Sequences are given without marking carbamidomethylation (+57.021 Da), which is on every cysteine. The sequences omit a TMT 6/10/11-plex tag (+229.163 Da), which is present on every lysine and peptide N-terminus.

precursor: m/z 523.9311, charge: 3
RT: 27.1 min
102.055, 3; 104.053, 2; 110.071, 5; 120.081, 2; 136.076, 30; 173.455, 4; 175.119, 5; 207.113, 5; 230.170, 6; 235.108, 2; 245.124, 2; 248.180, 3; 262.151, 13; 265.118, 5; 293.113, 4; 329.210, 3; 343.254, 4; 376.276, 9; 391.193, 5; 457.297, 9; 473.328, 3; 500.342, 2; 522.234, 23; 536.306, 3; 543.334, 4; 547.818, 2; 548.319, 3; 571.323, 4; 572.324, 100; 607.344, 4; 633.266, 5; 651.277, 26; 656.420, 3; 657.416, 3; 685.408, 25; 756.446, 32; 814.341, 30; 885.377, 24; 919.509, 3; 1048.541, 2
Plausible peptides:
* INDIAYEMESR | 99%
Modifications: only the fixed ones | Bond coverage: 10 of 10 | Neutral mass: 1568.771 Da
Marked peaks:
102.055, 3 [E immonium]; 104.053, 2 [M immonium]; 110.071, 5 [none]; 120.081, 2 [none]; 136.076, 30 [Y immonium]; 173.455, 4 [none]; 175.119, 5 [y1]; 207.113, 5 [internal-AY-CO]; 230.170, 6 [intact tag]; 235.108, 2 [internal-AY]; 245.124, 2 [y2-NH3]; 248.180, 3 [none]; 262.151, 13 [y2]; 265.118, 5 [internal-YE-CO]; 293.113, 4 [internal-YE]; 329.210, 3 [none]; 343.254, 4 [b1]; 376.276, 9 [none]; 391.193, 5 [y3]; 457.297, 9 [b2]; 473.328, 3 [none]; 500.342, 2 [none]; 522.234, 23 [y4]; 536.306, 3 [none]; 543.334, 4 [none]; 547.818, 2 [none]; 548.319, 3 [none]; 571.323, 4 [none]; 572.324, 100 [b3]; 607.344, 4 [none]; 633.266, 5 [y5-H2O]; 651.277, 26 [y5]; 656.420, 3 [none]; 657.416, 3 [a4]; 685.408, 25 [b4]; 756.446, 32 [b5]; 814.341, 30 [y6]; 885.377, 24 [y7]; 919.509, 3 [b6]; 1048.541, 2 [none]

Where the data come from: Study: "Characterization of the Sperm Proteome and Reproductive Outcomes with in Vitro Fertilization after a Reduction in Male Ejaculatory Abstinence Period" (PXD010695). Material from Homo sapiens was analysed. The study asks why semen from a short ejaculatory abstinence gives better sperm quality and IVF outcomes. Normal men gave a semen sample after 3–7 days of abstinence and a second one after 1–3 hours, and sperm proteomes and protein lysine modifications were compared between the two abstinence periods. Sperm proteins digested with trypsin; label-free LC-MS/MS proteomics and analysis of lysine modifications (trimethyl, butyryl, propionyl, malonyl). The sample: material: sperm from semen; clinical group: normal. The enzyme used for digestion was trypsin. Note that the data were acquired on Orbitrap Fusion with HCD fragmentation.